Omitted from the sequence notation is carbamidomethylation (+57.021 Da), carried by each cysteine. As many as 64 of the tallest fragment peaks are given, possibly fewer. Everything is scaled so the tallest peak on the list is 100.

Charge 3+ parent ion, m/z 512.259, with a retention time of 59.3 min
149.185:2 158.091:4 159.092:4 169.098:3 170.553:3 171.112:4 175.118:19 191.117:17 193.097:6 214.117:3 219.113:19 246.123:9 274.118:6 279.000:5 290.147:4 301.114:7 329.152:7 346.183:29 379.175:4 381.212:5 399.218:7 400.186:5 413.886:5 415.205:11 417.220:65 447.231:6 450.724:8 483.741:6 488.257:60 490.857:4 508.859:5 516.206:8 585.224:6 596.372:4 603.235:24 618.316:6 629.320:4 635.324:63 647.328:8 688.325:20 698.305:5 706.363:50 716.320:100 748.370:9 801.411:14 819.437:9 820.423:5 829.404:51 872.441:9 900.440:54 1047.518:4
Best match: REDDSLLAFAAGNR, probability 99%
Modifications: none; Chemical formula: C64H103N21O23; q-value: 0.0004; Measured neutral mass: 1533.755 Da; Residues the ladder does not order: R1-D4, G12-N13
What each peak is:
716.32,b6
417.22,y4
635.32,y6
488.26,y5
900.44,b8
829.40,b7
706.36,y7
346.18,y3
603.24,b5
688.33,a6
219.11,int. AF
175.12,y1
191.12,int. AF-CO
801.41,a7
415.21,b7++
872.44,a8
450.72,b8++
516.21,b4
329.15,y3-NH3
585.22,b5-H2O
698.31,b6-H2O
1047.52,b9
290.15,int. AFA
158.09,y1-NH3

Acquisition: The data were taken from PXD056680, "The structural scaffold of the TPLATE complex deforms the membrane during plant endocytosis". The sample under study is from Arabidopsis thaliana. Protease: trypsin.